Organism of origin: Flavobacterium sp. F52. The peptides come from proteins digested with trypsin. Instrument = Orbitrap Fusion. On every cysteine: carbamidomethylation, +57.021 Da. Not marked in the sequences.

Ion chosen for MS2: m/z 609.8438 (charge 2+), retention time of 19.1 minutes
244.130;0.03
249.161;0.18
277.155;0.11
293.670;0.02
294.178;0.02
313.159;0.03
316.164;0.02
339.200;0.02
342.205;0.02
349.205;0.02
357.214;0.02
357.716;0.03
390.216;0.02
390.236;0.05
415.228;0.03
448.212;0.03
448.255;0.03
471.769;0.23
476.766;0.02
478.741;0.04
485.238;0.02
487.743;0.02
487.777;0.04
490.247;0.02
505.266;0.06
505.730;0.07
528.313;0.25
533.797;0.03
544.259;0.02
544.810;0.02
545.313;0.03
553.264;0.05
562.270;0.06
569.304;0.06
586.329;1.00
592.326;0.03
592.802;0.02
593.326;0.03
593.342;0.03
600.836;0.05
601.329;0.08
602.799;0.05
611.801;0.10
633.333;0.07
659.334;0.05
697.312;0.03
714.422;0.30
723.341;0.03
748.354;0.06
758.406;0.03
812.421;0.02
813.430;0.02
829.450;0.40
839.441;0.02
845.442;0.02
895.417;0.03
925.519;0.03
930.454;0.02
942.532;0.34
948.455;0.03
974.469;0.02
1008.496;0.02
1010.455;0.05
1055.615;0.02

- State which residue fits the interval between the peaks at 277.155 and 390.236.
  Between the peaks lies a gap of 113.081, matching leucine or isoleucine (L/I), for which the residue mass is 113.084.

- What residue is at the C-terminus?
  R, arginine.

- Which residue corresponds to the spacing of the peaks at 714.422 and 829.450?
  Peak-to-peak difference 115.028; matches aspartate (D), residue mass 115.027.

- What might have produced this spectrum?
  1. YLLDKPVNTR, high

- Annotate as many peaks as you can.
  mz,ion
586.329,y5
829.450,y7
942.532,y8
714.422,y6
528.313,y9^2+
471.769,y8^2+
249.161,a2
277.155,b2
601.329,precursor-NH3^2+
505.266,b4
569.304,y5-NH3
600.836,precursor-H2O^2+
390.236,b3
244.130,DK internal
357.716,y6^2+
925.519,b8-H2O
415.228,y7^2+
357.214,LDK internal
1055.615,y9
812.421,y7-NH3
349.205,y6-NH3^2+
293.670,y5^2+